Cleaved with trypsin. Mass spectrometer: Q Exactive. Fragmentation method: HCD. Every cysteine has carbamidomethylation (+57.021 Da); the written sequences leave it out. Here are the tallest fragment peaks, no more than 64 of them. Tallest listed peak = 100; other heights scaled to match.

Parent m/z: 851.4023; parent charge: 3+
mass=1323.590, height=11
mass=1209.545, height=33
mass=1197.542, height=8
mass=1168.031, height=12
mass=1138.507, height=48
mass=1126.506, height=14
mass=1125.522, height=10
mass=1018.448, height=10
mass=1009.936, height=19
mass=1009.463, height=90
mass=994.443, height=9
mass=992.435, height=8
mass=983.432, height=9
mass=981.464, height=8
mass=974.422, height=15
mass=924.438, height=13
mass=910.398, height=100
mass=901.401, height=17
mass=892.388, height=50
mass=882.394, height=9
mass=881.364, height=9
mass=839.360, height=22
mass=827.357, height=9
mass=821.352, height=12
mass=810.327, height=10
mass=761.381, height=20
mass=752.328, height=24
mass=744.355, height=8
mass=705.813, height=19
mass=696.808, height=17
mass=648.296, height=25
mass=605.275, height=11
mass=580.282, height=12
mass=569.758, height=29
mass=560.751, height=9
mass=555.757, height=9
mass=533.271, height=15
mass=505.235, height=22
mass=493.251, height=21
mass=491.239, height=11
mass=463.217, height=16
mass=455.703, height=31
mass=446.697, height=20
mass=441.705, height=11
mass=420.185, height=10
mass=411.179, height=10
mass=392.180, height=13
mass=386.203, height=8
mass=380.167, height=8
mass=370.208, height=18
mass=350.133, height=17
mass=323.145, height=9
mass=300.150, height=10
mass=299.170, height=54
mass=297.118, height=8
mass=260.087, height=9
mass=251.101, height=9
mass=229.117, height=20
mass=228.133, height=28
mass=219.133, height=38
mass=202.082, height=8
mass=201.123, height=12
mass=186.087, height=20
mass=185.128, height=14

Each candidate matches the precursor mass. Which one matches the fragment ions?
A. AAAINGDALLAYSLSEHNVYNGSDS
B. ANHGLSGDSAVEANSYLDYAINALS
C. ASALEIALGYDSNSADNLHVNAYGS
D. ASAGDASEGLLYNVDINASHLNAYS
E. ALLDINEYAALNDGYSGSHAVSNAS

(B)
The b and y ions that match come to 0 for A, 21 for B, 2 for C, 1 for D and 2 for E.

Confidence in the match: very high
Fragment matches: b10 = 910.40, b11 = 1009.46, int AIN = 299.17, b10-H2O = 892.39, b12 = 1138.51, y2 = 219.13, b13 = 1209.55, b10++ = 455.70, b12++ = 569.76, int IN = 228.13, b8 = 752.33, b11++ = 505.24, b9 = 839.36, b5 = 493.25, b2 = 186.09, b10-H2O++ = 446.70, int VE = 229.12, b15++ = 705.81, b20-NH3++ = 1009.94, int AINA = 370.21, int DYA = 350.13, b18++ = 901.40, b15-H2O++ = 696.81, int LDYA = 463.22, b19-NH3++ = 974.42, int AI = 185.13, int YLD = 392.18, b9-H2O = 821.35, b6 = 580.28, y2-H2O = 201.12, b13++ = 605.28, b14 = 1323.59, b9-H2O++ = 411.18, b9++ = 420.19, b20++ = 1018.45, int SGD = 260.09, int SY = 251.10, b3 = 323.15, b12-H2O++ = 560.75, b11-NH3 = 992.44, b4 = 380.17, a11 = 981.46, int NS = 202.08, y4-H2O = 386.20